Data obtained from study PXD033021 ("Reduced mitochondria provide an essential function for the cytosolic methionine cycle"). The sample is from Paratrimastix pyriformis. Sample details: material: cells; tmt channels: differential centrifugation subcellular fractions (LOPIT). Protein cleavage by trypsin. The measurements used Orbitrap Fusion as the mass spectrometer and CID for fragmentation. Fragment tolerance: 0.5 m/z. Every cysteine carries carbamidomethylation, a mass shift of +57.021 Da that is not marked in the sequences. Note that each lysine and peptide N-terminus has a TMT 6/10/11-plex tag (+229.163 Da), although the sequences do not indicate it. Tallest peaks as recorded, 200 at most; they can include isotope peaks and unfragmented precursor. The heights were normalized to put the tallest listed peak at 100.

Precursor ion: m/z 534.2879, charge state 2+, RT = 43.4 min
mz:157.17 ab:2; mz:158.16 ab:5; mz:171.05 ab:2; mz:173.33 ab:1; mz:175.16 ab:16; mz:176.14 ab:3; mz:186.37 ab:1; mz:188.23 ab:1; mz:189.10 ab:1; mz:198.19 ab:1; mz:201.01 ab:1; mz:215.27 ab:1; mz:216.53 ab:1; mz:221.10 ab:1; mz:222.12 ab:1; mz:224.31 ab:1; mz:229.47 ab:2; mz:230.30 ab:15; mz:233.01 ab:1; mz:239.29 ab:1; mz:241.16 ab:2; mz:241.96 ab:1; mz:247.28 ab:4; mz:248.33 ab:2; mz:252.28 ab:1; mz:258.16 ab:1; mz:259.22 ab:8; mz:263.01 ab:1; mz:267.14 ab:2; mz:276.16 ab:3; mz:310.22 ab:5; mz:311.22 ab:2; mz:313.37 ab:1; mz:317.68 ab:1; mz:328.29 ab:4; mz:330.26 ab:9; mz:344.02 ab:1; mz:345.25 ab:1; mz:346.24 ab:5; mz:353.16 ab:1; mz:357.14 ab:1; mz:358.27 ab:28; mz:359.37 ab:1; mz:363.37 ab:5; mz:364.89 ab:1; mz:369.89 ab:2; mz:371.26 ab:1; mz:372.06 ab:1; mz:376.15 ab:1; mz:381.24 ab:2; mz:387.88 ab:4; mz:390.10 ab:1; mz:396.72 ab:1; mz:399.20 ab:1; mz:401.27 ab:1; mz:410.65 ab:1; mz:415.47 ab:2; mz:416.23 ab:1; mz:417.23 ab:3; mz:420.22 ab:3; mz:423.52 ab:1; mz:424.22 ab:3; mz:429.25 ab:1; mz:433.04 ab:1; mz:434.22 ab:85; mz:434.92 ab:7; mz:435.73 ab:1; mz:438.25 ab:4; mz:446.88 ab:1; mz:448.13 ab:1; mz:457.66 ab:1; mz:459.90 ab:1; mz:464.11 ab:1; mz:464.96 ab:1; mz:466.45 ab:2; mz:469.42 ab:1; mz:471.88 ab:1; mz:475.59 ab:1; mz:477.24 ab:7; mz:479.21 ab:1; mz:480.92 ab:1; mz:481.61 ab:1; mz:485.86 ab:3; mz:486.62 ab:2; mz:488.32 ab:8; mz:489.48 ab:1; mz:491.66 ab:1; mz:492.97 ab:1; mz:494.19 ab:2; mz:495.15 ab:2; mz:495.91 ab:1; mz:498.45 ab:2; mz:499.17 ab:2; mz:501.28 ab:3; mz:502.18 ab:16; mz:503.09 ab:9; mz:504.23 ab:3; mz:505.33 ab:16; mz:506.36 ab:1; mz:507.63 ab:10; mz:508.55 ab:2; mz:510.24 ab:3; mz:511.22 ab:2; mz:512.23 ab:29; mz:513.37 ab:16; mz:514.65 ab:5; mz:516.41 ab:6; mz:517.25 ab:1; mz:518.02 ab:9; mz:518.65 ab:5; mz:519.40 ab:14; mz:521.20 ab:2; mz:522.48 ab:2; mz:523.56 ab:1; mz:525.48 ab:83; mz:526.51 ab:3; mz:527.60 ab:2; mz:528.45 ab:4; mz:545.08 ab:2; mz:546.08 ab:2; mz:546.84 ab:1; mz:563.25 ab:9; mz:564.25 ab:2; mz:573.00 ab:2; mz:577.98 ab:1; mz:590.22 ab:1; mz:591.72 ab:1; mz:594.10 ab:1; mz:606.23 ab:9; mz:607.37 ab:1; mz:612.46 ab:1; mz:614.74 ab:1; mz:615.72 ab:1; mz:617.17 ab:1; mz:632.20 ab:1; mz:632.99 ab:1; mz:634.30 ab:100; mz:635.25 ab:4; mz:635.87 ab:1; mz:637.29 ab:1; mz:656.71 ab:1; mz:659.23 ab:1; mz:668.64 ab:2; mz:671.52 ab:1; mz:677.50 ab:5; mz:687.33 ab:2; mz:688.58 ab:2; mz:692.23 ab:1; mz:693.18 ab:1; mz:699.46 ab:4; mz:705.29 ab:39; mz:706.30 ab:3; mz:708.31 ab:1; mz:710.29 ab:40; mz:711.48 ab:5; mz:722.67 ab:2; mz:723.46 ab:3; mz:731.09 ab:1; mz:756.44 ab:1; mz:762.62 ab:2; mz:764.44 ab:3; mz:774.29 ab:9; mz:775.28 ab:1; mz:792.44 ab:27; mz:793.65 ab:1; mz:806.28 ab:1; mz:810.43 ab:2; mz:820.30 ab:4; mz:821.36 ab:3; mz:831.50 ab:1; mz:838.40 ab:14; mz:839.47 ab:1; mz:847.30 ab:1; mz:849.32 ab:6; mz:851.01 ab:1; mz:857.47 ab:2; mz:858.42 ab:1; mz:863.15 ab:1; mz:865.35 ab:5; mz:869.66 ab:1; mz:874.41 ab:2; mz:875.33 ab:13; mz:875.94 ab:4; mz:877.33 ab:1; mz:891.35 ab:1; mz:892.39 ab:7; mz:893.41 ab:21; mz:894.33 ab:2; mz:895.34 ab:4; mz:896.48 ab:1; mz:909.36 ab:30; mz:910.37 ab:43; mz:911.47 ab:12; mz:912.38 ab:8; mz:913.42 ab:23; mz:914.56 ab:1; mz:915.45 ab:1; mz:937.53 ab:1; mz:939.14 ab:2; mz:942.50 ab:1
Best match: QFEASTR
Match confidence: 99%
PTMs: only the fixed ones; Chemical formula: C43[13C]4H75N12[15N]O15; Monoisotopic mass: 1066.5610 Da; Protein: t-SNARE coiled-coil homology domain-containing protein (PAPYR_6142, A0ABQ8UIF0); Residues: 95-101; Taxon: Paratrimastix pyriformis; Stretches of unproven order: none
Peak annotations:
* 634.30 = b3
* 434.22 = y4
* 525.48 = precursor-H2O++
* 710.29 = y6
* 705.29 = b4
* 358.27 = b1
* 792.44 = b5
* 893.41 = b6
* 505.33 = b2
* 175.16 = y1
* 774.29 = b5-H2O
* 330.26 = a1
* 606.23 = a3
* 563.25 = y5
* 259.22 = y2-NH3
* 488.32 = b2-NH3
* 477.24 = a2
* 711.48 = y6 M+1
* 346.24 = y3-NH3
* 158.16 = y1-NH3
* 635.25 = b3 M+1
* 276.16 = y2
* 706.30 = b4 M+1
* 417.23 = y4-NH3
* 764.44 = a5
* 894.33 = b6 M+1
* 564.25 = y5 M+1
* 359.37 = b1 M+1
* 489.48 = b2-NH3 M+1
* 775.28 = b5-H2O M+1
* 506.36 = b2 M+1